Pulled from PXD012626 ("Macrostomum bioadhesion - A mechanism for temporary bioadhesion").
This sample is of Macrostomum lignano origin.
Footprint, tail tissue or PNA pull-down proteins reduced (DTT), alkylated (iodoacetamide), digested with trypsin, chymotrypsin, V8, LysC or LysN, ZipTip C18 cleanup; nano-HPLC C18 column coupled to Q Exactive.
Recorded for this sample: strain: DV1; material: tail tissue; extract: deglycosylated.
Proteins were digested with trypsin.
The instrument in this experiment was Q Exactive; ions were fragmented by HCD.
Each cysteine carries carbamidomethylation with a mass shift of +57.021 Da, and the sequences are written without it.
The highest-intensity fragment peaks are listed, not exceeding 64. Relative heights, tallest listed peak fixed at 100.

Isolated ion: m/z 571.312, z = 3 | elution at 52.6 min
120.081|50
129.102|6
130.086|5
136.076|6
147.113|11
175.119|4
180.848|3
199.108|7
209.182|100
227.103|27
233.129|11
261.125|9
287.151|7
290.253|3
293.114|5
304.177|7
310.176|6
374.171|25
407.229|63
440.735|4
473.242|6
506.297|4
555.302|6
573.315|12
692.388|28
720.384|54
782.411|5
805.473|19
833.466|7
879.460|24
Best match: FRPATFLPEFVPYK
Probability correct: 99%
Next best: none in contention
PTMs: none
Molecular formula: C86H122N18O19
Calculated monoisotopic mass: 1710.9134 Da
Matched intensity: 77%
Backbone bonds with an ion: 9 of 13
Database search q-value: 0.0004
Order not fixed by the main ion series: F1-R2, P3-T5, E9-F10
Explained peaks: y1 147.113, y2 310.176, y3 407.229, y4 506.297, y6 782.411, y7 879.460, b2 304.177, b5 573.315, b6 720.384, b7 833.466, y1-H2O 129.102, y1-NH3 130.086, b2-NH3 287.151, b5-H2O 555.302, a6 692.388, a7 805.473, int(PE-CO) 199.108, int(PE) 227.103, int(PY-CO) 233.129, int(PY) 261.125, int(PEF) 374.171, int(PEFV) 473.242, imm(F) 120.081, imm(Y) 136.076